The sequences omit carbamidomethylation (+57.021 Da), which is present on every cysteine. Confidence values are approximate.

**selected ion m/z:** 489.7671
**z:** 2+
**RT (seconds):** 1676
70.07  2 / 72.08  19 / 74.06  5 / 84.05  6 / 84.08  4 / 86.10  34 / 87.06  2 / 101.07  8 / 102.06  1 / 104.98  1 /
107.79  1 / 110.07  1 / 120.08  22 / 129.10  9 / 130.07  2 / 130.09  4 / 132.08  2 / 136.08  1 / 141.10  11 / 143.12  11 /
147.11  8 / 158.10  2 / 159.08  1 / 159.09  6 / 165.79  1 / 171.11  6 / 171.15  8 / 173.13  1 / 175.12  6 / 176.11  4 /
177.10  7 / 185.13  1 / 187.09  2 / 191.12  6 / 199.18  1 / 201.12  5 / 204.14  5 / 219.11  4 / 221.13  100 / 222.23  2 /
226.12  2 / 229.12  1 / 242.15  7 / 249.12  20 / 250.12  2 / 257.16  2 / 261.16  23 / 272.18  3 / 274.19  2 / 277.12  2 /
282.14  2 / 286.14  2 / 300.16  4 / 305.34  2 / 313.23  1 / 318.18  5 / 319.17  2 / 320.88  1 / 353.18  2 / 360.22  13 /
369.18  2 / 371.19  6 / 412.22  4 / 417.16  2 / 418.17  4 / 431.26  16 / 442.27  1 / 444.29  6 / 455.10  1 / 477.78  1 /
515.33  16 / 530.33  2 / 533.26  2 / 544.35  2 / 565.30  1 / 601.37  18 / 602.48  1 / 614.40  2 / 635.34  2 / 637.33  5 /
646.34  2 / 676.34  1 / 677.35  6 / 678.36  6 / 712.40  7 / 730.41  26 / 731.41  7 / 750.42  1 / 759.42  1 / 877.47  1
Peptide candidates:
* TFEGLAVGGK | 99%
PTMs: none
Elemental formula: C44H71N11O14
Calculated monoisotopic mass: 977.5182 Da
Matched intensity: 66%
Precursor neutral mass: 977.520 Da
Stretches of unproven order: T1-F2
Peak labels: [(72.08, "immonium V"), (74.06, "a1"), (84.05, "immonium E-H2O"), (84.08, "immonium K-NH3"), (86.10, "immonium L/I"), (102.06, "immonium E"), (120.08, "immonium F"), (129.10, "y1-H2O"), (130.09, "y1-NH3"), (143.12, "int(GL-CO)"), (147.11, "y1"), (171.11, "int(GL)"), (185.13, "int(LA)"), (204.14, "y2"), (221.13, "a2"), (242.15, "int(GLA)"), (249.12, "b2"), (261.16, "y3"), (277.12, "int(FE)"), (282.14, "int(EGL-H2O)"), (300.16, "int(EGL)"), (360.22, "y4"), (371.19, "int(EGLA)"), (431.26, "y5"), (544.35, "y6"), (601.37, "y7"), (712.40, "y8-H2O"), (730.41, "y8")]

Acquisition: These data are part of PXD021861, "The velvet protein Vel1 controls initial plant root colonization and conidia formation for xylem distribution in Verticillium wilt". Derived from Verticillium dahliae JR2. Mycelium grown 72 h in potato dextrose medium; lysate GFP-Trap pull-down, glycine elution, chloroform-methanol precipitation, RapiGest, trypsin digestion, StageTip cleanup; nanoLC on PepMap C18 50 cm column, Q Exactive HF, HCD, label-free quantification. The sample: strain: JR2; material: vegetative mycelium; medium: potato dextrose medium; time: 72 h growth; extract: GFP-Trap affinity pull-down eluate. The protein sample was treated with trypsin for digestion. Fragmentation by HCD; spectra measured on Q Exactive HF.